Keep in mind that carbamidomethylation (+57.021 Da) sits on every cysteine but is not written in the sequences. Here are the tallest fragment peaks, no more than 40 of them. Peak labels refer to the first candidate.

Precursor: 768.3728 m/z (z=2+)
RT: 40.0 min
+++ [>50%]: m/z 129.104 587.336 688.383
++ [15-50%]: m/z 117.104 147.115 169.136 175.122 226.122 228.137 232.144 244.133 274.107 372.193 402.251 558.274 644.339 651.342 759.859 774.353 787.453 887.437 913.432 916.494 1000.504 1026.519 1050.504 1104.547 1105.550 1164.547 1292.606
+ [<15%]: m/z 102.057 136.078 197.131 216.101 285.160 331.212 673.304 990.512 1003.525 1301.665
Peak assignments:
175.122 y1 +R
558.274 y4 +YGY
673.304 y5 +D
774.353 y6 +T
887.437 y7 +L
1050.504 y8 +Y
1164.547 y9 +N
1292.606 y10 +Q
244.133 b2 +DK
372.193 b3 +Q
226.122 b2-18
759.859 parent-17^2
136.078 imm Y
Putative peptide: DKQNYLTDYGYR - secure, 99%
Calculated mass: 1534.7052 Da | Precursor error: +16.8 ppm | Bond coverage: 8 of 11 | Precursor neutral mass: 1534.731 Da
Likely interfering peptide: SQNIHTTMITGDSEVTGQAVGR [z=3] - b2 216.101, y2 232.144, y3 331.212, y4 402.251, y6 587.336, y7 688.383, y8 787.453, b8 913.432, y9 916.494, y10 1003.525, b9 1026.519

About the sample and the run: Protease for the digest: trypsin. Instrument = Q Exactive HF-X; fragmentation = HCD.